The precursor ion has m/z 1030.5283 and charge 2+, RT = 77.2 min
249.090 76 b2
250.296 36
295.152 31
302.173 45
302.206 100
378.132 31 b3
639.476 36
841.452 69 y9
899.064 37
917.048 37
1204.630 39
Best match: M[Oxidation]TEIGIPVFNTPGANANAVK, probability 0.35 or M[Oxidation]TELGIPVFNTPGANANAVK, probability 0.25
Leucine and isoleucine cannot be told apart here.
Precursor neutral mass: 2059.042 Da

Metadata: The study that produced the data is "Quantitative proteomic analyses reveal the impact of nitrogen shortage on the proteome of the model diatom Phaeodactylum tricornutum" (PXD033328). Species sampled: Phaeodactylum tricornutum. Experimental condition: strain: Pt1 CCMP2561; material: cells; time: 7 days. enzyme=trypsin. Mass spectrometer: Q Exactive HF. Fragmentation method: HCD.